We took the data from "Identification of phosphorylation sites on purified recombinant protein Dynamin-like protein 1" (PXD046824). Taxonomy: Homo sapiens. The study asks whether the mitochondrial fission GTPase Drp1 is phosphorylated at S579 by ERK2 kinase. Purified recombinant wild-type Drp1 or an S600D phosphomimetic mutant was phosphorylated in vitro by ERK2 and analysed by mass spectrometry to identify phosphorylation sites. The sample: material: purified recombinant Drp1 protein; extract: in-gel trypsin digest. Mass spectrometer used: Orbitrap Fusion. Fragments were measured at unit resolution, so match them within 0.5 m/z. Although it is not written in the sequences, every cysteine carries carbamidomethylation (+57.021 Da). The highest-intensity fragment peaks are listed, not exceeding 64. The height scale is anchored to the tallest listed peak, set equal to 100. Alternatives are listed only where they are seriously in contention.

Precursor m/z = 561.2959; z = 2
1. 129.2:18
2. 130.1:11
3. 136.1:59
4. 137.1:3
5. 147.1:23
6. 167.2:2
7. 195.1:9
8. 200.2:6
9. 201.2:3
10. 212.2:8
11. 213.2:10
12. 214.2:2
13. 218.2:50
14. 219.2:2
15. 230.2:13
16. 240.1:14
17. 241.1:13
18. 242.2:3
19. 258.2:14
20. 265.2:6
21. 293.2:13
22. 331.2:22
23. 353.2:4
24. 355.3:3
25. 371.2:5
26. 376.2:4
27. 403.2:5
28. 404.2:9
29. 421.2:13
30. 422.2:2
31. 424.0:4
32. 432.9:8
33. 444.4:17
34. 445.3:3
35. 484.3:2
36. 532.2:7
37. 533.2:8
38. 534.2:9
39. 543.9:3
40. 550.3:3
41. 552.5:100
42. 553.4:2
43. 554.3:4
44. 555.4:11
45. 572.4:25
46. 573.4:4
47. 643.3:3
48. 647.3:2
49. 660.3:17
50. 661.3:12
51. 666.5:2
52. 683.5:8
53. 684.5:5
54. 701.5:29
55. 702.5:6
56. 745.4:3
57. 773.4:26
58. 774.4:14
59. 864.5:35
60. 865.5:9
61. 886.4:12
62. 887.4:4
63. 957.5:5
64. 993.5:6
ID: SM(ox)LIKEGAEK
Certainty: 0.90
Also possible: QEYEQLIAK [0.05]
PTMs: oxidation on M2
Calculated monoisotopic mass: 1120.5798 Da
Mass error: -2.3 ppm
Peak annotations, taking the likeliest candidate:
129.2: y1-H2O
147.1: y1
258.2: y2-H2O or y5-H2O 2+
331.2: y6 2+
404.2: y4
444.4: y8 2+
533.2: y5
552.5: prec-H2O 2+
572.4: b5-NH3
573.4: b5-NH3 isotope
643.3: y6-H2O
957.5: b9-H2O